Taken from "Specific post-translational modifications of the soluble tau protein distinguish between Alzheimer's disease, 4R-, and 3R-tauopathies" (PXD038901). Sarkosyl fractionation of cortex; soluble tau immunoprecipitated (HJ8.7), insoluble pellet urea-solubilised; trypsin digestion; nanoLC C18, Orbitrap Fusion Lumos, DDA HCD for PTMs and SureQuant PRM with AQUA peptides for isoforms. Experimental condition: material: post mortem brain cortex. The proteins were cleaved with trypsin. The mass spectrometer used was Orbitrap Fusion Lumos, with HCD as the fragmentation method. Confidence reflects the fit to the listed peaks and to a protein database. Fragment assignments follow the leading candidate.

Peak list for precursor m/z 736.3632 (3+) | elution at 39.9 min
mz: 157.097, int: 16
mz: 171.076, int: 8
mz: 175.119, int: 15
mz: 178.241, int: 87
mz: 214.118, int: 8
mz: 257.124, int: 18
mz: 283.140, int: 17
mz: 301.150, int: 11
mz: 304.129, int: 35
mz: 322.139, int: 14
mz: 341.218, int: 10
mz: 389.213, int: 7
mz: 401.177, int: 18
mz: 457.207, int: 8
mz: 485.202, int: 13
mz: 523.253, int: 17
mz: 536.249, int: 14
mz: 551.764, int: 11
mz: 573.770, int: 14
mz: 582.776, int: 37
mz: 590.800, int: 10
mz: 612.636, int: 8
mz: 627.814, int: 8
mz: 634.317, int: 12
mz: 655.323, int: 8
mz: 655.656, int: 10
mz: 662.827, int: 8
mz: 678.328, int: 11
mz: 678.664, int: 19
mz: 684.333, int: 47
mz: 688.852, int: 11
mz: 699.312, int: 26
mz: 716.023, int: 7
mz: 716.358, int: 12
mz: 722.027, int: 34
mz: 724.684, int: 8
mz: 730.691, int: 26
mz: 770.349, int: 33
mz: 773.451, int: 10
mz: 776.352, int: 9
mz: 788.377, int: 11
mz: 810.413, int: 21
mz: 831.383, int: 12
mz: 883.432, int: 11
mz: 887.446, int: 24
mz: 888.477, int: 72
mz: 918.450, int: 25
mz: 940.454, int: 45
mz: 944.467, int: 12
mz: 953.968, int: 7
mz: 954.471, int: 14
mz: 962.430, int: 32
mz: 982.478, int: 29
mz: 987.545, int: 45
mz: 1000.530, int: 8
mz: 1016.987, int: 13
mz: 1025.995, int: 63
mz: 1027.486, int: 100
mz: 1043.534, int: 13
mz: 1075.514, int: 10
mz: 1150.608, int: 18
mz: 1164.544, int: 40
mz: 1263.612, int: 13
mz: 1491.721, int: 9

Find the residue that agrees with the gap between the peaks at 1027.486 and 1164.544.
The separation is 137.058, consistent with histidine (H) at residue mass 137.059.

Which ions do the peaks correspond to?
- 157.097: b(1)
- 175.119: y(1)
- 283.140: b(3)-H2O
- 301.150: b(3)
- 536.249: y(4)
- 573.770: y(10)-H2O++
- 582.776: y(10)++
- 590.800: b(11)++
- 634.317: b(12)++
- 655.323: y(18)+++
- 655.656: y(18)+++ 13C
- 662.827: b(13)++
- 684.333: y(19)+++
- 688.852: y(12)++
- 699.312: y(5)
- 716.358: b(7)
- 730.691: precursor-NH3+++
- 770.349: y(6)
- 810.413: y(14)++
- 831.383: b(8)
- 883.432: y(7)
- 918.450: y(16)++
- 940.454: y(8)
- 944.467: b(9)
- 953.968: y(17)++
- 954.471: y(17)++ 13C
- 982.478: y(18)++
- 1016.987: b(19)++
- 1025.995: y(19)++
- 1027.486: y(9)
- 1043.534: b(10)
- 1164.544: y(10)
- 1263.612: y(11)
- 1491.721: y(13)

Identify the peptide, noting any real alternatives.
[+43.0058]-ISGASEKDIVHSGLAYTMER
Assignment confidence: 0.85